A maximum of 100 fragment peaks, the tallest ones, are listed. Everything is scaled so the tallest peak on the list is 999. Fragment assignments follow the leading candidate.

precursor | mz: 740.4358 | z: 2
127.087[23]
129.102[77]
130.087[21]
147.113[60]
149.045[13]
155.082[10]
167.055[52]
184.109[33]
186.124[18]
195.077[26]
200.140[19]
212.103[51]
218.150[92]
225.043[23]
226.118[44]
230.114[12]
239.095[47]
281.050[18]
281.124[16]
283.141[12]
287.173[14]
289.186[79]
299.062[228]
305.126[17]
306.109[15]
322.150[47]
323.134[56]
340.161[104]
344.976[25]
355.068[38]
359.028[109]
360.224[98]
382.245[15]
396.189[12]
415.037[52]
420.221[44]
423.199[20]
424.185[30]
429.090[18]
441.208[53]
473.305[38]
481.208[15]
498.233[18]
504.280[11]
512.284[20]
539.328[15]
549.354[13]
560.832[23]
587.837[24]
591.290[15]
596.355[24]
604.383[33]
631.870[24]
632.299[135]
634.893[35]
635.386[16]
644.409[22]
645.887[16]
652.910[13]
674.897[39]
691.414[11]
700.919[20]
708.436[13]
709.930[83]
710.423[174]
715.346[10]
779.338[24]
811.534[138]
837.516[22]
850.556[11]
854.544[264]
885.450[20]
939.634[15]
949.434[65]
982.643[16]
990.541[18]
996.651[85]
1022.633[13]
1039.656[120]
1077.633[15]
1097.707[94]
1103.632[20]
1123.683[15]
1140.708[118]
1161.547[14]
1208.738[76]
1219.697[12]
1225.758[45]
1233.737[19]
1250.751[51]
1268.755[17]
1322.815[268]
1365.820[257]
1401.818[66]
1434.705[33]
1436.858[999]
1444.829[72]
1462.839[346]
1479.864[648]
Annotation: 129.102 [y1-H2O], 130.087 [y1-NH3], 147.113 [y1], 184.109 [a2], 195.077 [b2-NH3], 200.140 [y2-H2O], 212.103 [b2], 218.150 [y2], 287.173 [internal TGK], 289.186 [y3], 322.150 [b3-H2O], 323.134 [b3-NH3], 340.161 [b3], 360.224 [y4], 382.245 [internal PIK[Carbamyl]], 423.199 [b4-H2O], 424.185 [b4-NH3], 441.208 [b4], 473.305 [y5], 481.208 [b5-NH3], 498.233 [b5], 504.280 [b9^2], 512.284 [internal PQTGK], 560.832 [b10^2], 587.837 [b11-NH3^2], 596.355 [b11^2], 631.870 [b12^2], 634.893 [y12^2], 644.409 [y6], 674.897 [y13-NH3^2], 837.516 [y8-NH3], 854.544 [y8], 982.643 [y9], 990.541 [b9-NH3], 1022.633 [y10-NH3], 1039.656 [y10], 1103.632 [b10-NH3], 1123.683 [y11-NH3], 1140.708 [y11], 1250.751 [y12-H2O], 1268.755 [y12], 1365.820 [y13], 1479.864 [parent]
Candidate: NPQTGKPIK[Carbamyl]IAAAK, probability 90%
Formula: C65H114N20O19
Monoisotopic mass: 1478.8569 Da
Cleavages seen: 12 of 13
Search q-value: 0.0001
Source protein: DNA-binding protein HU-beta (hupB, P05384)
Protein positions: 62-75
Species: Pseudomonas aeruginosa
Measured neutral mass: 1478.857 Da

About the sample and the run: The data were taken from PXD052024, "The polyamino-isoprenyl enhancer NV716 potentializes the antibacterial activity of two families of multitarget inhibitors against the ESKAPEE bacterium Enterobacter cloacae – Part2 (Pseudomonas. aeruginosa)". The origin of the sample is Pseudomonas aeruginosa BWHPSA046. Recorded for this sample: strain: PAO1; material: total cell lysate; extract: streptavidin enrichment of desthiobiotin-clicked proteins. The enzyme used for digestion was trypsin. Acquisition instrument: Q Exactive Plus. Processing: isotope clusters collapsed and converted to charge 1; other peaks left as measured.